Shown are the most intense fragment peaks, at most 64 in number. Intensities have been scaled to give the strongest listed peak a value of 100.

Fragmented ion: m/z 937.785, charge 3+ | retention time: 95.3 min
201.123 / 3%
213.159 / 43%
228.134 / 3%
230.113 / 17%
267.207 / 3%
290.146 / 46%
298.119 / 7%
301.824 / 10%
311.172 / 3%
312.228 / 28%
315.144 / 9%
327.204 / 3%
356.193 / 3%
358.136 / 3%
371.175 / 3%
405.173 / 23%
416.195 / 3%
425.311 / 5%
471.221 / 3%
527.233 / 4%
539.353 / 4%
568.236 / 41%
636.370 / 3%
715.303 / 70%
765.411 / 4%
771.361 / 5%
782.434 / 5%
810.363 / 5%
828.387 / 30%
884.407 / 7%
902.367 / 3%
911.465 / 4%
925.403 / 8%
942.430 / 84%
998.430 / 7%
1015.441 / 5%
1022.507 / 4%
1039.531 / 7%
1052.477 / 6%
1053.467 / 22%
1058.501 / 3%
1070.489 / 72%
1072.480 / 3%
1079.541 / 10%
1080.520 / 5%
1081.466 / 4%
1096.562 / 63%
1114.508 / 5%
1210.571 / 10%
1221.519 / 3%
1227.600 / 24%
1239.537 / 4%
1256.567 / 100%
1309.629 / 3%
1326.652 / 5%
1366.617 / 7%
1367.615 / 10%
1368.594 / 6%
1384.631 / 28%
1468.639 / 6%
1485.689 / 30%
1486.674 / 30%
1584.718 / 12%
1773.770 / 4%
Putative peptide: VIVLNNEEQGMVTQWQNLFYDDR [0.99]
Monoisotopic mass: 2810.3334 Da
Backbone bonds with an ion: 17 of 22
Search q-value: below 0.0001
Species: Sordaria macrospora
Measured neutral mass: 2810.333 Da
Order taken from the database: V1-I2, N6-E7, E8-Q9, V12-T13, D22-R23
Interpreted peaks:
201.12,int(VT)
213.16,b2
228.13,int(LN)
230.11,int(TQ)
290.15,y2
312.23,b3
315.14,int(QW)
327.20,int(VLN)
356.19,int(QNL)
358.14,int(NNE)
405.17,y3
416.20,int(TQW)
425.31,b4
471.22,int(LNNE)
527.23,y8-17^2+
539.35,b5
568.24,y4
636.37,b6-17
715.30,y5
765.41,b7-17
782.43,b7
828.39,y6
925.40,y7-17
942.43,y7
1022.51,b9-17
1039.53,b9
1052.48,y8-18
1053.47,y8-17
1070.49,y8
1079.54,b10-17
1096.56,b10
1210.57,b11-17
1227.60,b11
1239.54,y9-17
1256.57,y9
1366.62,y10-18
1367.62,y10-18 13C
1384.63,y10
1468.64,y11-17

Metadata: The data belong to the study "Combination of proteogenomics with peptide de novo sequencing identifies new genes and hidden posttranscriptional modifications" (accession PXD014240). Species of origin: Sordaria macrospora. Digestion enzyme: trypsin.